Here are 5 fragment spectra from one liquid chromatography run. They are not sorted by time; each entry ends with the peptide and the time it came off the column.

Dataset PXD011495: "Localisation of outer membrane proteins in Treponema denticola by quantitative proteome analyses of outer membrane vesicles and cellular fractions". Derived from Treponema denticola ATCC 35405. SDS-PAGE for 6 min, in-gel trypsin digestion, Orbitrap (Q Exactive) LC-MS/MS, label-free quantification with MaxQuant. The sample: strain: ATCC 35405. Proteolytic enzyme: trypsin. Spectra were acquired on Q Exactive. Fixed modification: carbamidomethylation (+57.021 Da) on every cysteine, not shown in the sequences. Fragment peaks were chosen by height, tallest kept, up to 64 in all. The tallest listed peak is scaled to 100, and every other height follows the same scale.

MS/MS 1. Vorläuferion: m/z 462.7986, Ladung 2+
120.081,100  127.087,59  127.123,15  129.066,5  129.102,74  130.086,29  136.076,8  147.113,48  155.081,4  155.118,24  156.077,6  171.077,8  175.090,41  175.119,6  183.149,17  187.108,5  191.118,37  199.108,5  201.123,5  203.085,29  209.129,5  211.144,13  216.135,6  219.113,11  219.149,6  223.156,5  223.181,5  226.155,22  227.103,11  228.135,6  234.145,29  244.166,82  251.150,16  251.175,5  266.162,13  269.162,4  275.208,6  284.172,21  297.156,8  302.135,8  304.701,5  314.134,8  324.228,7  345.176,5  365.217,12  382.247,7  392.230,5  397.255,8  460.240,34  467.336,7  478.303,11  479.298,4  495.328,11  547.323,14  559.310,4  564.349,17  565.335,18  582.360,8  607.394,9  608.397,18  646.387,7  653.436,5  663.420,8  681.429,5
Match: [Delta:H(2)C(2)]-KLNLSVPK
Reliability: high
Assignments:
120.081,100(n/a)  127.087,59(n/a)  127.123,15(a1)  129.066,5(n/a)  129.102,74(y1-H2O)  130.086,29(y1-NH3)  136.076,8(n/a)  147.113,48(y1)  155.081,4(n/a)  155.118,24(b1)  156.077,6(n/a)  171.077,8(n/a)  175.090,41(n/a)  175.119,6(n/a)  183.149,17(n/a)  187.108,5(n/a)  191.118,37(n/a)  199.108,5(n/a)  201.123,5(n/a)  203.085,29(n/a)  209.129,5(n/a)  211.144,13(n/a)  216.135,6(n/a)  219.113,11(n/a)  219.149,6(n/a)  223.156,5(n/a)  223.181,5(n/a)  226.155,22(y2-H2O)  227.103,11(n/a)  228.135,6(n/a)  234.145,29(n/a)  244.166,82(y2)  251.150,16(n/a)  251.175,5(b2-NH3)  266.162,13(n/a)  269.162,4(n/a)  275.208,6(n/a)  284.172,21(n/a)  297.156,8(n/a)  302.135,8(n/a)  304.701,5(n/a)  314.134,8(n/a)  324.228,7(n/a)  345.176,5(n/a)  365.217,12(b3-NH3)  382.247,7(b3)  392.230,5(n/a)  397.255,8(n/a)  460.240,34(n/a)  467.336,7(a4)  478.303,11(b4-NH3)  479.298,4(n/a)  495.328,11(b4)  547.323,14(n/a)  559.310,4(n/a)  564.349,17(b5-H2O)  565.335,18(b5-NH3)  582.360,8(b5)  607.394,9(n/a)  608.397,18(n/a)  646.387,7(n/a)  653.436,5(a6)  663.420,8(b6-H2O)  681.429,5(b6)
RT: 51.6 min

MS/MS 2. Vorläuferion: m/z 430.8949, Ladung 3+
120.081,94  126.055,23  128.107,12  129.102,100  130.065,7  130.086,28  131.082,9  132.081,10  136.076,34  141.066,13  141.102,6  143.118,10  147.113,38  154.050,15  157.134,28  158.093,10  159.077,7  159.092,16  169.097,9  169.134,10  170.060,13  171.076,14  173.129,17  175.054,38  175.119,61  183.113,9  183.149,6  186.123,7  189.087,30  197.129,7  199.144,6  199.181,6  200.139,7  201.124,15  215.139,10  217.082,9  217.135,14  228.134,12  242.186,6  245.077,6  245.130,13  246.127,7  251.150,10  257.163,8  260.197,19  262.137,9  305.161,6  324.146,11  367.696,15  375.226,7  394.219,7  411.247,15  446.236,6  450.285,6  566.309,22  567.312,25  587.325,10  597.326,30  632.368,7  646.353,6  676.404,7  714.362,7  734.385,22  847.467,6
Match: SEGGLLHWHVR
Reliability: very high
Assignments:
120.081,94(n/a)  126.055,23(n/a)  128.107,12(n/a)  129.102,100(n/a)  130.065,7(n/a)  130.086,28(n/a)  131.082,9(n/a)  132.081,10(n/a)  136.076,34(n/a)  141.066,13(n/a)  141.102,6(n/a)  143.118,10(n/a)  147.113,38(n/a)  154.050,15(n/a)  157.134,28(n/a)  158.093,10(y1-NH3)  159.077,7(n/a)  159.092,16(imm W)  169.097,9(n/a)  169.134,10(n/a)  170.060,13(n/a)  171.076,14(n/a)  173.129,17(n/a)  175.054,38(n/a)  175.119,61(y1)  183.113,9(n/a)  183.149,6(n/a)  186.123,7(n/a)  189.087,30(a2)  197.129,7(n/a)  199.144,6(n/a)  199.181,6(n/a)  200.139,7(n/a)  201.124,15(n/a)  215.139,10(n/a)  217.082,9(b2)  217.135,14(n/a)  228.134,12(int GGL)  242.186,6(n/a)  245.077,6(n/a)  245.130,13(n/a)  246.127,7(n/a)  251.150,10(n/a)  257.163,8(y2-NH3)  260.197,19(n/a)  262.137,9(n/a)  305.161,6(n/a)  324.146,11(n/a)  367.696,15(y5^2)  375.226,7(n/a)  394.219,7(y3-NH3)  411.247,15(y3)  446.236,6(n/a)  450.285,6(n/a)  566.309,22(n/a)  567.312,25(n/a)  587.325,10(n/a)  597.326,30(y4)  632.368,7(n/a)  646.353,6(n/a)  676.404,7(n/a)  714.362,7(n/a)  734.385,22(y5)  847.467,6(y6)
RT: 49.3 min

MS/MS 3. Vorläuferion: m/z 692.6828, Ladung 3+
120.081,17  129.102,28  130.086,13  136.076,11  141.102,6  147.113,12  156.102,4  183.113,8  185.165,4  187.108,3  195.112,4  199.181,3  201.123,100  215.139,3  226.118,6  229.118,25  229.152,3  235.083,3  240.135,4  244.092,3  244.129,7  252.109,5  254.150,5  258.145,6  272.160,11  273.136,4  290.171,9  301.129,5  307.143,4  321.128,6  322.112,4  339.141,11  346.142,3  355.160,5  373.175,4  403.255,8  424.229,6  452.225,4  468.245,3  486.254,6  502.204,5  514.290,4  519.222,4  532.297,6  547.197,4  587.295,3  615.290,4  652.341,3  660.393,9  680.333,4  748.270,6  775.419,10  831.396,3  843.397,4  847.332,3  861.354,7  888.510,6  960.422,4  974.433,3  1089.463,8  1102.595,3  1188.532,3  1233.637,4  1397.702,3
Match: DLLSNHYMDVIDKEIE[Methyl]K
Reliability: high
Assignments:
120.081,17(n/a)  129.102,28(y1-H2O)  130.086,13(y1-NH3)  136.076,11(imm Y)  141.102,6(n/a)  147.113,12(y1)  156.102,4(n/a)  183.113,8(n/a)  185.165,4(n/a)  187.108,3(n/a)  195.112,4(n/a)  199.181,3(n/a)  201.123,100(a2)  215.139,3(n/a)  226.118,6(n/a)  229.118,25(b2)  229.152,3(n/a)  235.083,3(n/a)  240.135,4(int KE-H2O)  244.092,3(n/a)  244.129,7(int DK)  252.109,5(int NH)  254.150,5(n/a)  258.145,6(int KE)  272.160,11(y2-H2O)  273.136,4(int HY-CO)  290.171,9(y2)  301.129,5(int HY)  307.143,4(n/a)  321.128,6(int SNH-H2O)  322.112,4(n/a)  339.141,11(int SNH)  346.142,3(int MDV)  355.160,5(n/a)  373.175,4(n/a)  403.255,8(y3)  424.229,6(n/a)  452.225,4(int LSNH)  468.245,3(n/a)  486.254,6(int IDKE)  502.204,5(int SNHY)  514.290,4(y4-H2O)  519.222,4(n/a)  532.297,6(y4)  547.197,4(int HYMD)  587.295,3(n/a)  615.290,4(n/a)  652.341,3(a6)  660.393,9(y5)  680.333,4(b6)  748.270,6(n/a)  775.419,10(y6)  831.396,3(n/a)  843.397,4(b7)  847.332,3(n/a)  861.354,7(n/a)  888.510,6(y7)  960.422,4(n/a)  974.433,3(b8)  1089.463,8(b9)  1102.595,3(y9)  1188.532,3(b10)  1233.637,4(y10)  1397.702,3(n/a)
RT: 76.0 min

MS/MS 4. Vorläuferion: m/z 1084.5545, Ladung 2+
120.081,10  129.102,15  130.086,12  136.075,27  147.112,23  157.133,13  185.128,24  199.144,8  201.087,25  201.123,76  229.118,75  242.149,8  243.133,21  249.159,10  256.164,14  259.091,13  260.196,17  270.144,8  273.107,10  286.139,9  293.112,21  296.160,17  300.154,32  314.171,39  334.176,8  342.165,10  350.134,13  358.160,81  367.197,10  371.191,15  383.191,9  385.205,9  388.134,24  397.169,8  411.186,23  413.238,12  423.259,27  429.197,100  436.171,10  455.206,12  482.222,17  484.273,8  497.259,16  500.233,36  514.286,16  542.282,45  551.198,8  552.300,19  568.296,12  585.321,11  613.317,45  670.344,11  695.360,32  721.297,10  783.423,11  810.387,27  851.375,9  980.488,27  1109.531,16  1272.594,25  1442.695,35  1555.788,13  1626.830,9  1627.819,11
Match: DLEALAIGLYEGIDE[Methyl]EYLK
Reliability: high
Assignments:
120.081,10(n/a)  129.102,15(y1-H2O)  130.086,12(y1-NH3)  136.075,27(imm Y)  147.112,23(y1)  157.133,13(int AL-CO)  185.128,24(int AL)  199.144,8(n/a)  201.087,25(int EA)  201.123,76(a2)  229.118,75(b2)  242.149,8(int AIG)  243.133,21(int LE)  249.159,10(n/a)  256.164,14(int ALA)  259.091,13(int DE[Methyl])  260.196,17(y2)  270.144,8(n/a)  273.107,10(int E[Methyl]E)  286.139,9(int GID)  293.112,21(int YE)  296.160,17(int LEA-H2O)  300.154,32(int EGI)  314.171,39(int LEA)  334.176,8(int GLY)  342.165,10(n/a)  350.134,13(int YEG)  358.160,81(b3)  367.197,10(n/a)  371.191,15(n/a)  383.191,9(n/a)  385.205,9(int EALA)  388.134,24(int DE[Methyl]E)  397.169,8(n/a)  411.186,23(b4-H2O)  413.238,12(n/a)  423.259,27(y3)  429.197,100(b4)  436.171,10(int E[Methyl]EY)  455.206,12(n/a)  482.222,17(n/a)  484.273,8(n/a)  497.259,16(n/a)  500.233,36(n/a)  514.286,16(a5)  542.282,45(b5)  551.198,8(int DE[Methyl]EY)  552.300,19(y4)  568.296,12(n/a)  585.321,11(a6)  613.317,45(b6)  670.344,11(n/a)  695.360,32(y5)  721.297,10(n/a)  783.423,11(b8)  810.387,27(y6)  851.375,9(n/a)  980.488,27(y8)  1109.531,16(y9)  1272.594,25(y10)  1442.695,35(y12)  1555.788,13(y13)  1626.830,9(y14)  1627.819,11(n/a)
RT: 83.5 min

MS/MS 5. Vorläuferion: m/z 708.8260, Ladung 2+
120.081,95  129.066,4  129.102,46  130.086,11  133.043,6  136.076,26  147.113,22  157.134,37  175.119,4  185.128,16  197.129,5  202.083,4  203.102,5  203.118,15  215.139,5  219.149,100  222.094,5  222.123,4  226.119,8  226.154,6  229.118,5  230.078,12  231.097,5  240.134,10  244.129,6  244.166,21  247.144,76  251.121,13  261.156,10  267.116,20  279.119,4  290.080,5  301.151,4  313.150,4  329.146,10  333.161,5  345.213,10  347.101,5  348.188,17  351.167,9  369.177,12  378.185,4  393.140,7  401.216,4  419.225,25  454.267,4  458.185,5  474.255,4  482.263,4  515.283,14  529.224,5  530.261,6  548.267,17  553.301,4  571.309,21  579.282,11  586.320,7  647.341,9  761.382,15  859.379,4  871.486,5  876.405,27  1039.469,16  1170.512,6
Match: VFMYN[Deamidated]NVEASNK
Reliability: high
Assignments:
120.081,95(imm F)  129.066,4(n/a)  129.102,46(y1-H2O)  130.086,11(y1-NH3)  133.043,6(n/a)  136.076,26(imm Y)  147.113,22(y1)  157.134,37(n/a)  175.119,4(n/a)  185.128,16(n/a)  197.129,5(n/a)  202.083,4(int SN)  203.102,5(n/a)  203.118,15(n/a)  215.139,5(n/a)  219.149,100(a2)  222.094,5(n/a)  222.123,4(n/a)  226.119,8(n/a)  226.154,6(n/a)  229.118,5(int VE)  230.078,12(int N[Deamidated]N)  231.097,5(n/a)  240.134,10(n/a)  244.129,6(y2-NH3)  244.166,21(n/a)  247.144,76(b2)  251.121,13(n/a)  261.156,10(y2)  267.116,20(n/a)  279.119,4(n/a)  290.080,5(n/a)  301.151,4(n/a)  313.150,4(n/a)  329.146,10(int N[Deamidated]NV)  333.161,5(n/a)  345.213,10(n/a)  347.101,5(n/a)  348.188,17(y3)  351.167,9(n/a)  369.177,12(n/a)  378.185,4(b3)  393.140,7(int YN[Deamidated]N)  401.216,4(y4-H2O)  419.225,25(y4)  454.267,4(n/a)  458.185,5(int N[Deamidated]NVE)  474.255,4(n/a)  482.263,4(n/a)  515.283,14(n/a)  529.224,5(n/a)  530.261,6(y5-H2O)  548.267,17(y5)  553.301,4(n/a)  571.309,21(n/a)  579.282,11(n/a)  586.320,7(n/a)  647.341,9(y6)  761.382,15(y7)  859.379,4(y8-NH3)  871.486,5(n/a)  876.405,27(y8)  1039.469,16(y9)  1170.512,6(y10)
RT: 49.1 min